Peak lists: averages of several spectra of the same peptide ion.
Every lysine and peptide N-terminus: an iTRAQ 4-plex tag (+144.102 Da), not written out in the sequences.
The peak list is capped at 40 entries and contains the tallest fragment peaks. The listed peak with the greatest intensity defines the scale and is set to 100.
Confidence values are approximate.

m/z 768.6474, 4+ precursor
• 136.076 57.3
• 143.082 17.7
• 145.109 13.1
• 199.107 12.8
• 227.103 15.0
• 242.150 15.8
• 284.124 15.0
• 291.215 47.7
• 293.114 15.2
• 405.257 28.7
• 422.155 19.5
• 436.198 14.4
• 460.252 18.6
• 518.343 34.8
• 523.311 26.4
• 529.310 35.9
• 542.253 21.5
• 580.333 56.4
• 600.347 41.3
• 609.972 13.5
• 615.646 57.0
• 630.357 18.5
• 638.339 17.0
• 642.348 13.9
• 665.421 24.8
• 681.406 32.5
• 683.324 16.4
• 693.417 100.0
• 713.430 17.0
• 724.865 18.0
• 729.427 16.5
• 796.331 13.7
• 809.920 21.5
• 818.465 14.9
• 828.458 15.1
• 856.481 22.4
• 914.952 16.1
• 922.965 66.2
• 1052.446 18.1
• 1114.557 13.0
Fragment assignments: 291.215 (y1); 405.257 (y2); 518.343 (y3); 681.406 (y4); 818.465 (y5); 724.865 (y11++); 809.920 (y13++); 922.965 (y15++); 615.646 (y15+++); 523.311 (b3); 580.333 (b4); 693.417 (b5); 856.481 (b6); 1114.557 (b8); 665.421 (a5); 199.107 (int. PE-CO); 227.103 (int. PE); 242.150 (int. IQ); 284.124 (int. PEG); 293.114 (int. YE); 422.155 (int. YEE); 136.076 (imm Y); 145.109 (tag ion)
ID: HIQGIYEEIPEGLSNSVENHYLNK
Match confidence: firm, 99%
Formula: C131[13C]6H211N35[15N]2O43

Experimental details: Source organism: Plasmodium falciparum. The peptide ions were fragmented by HCD.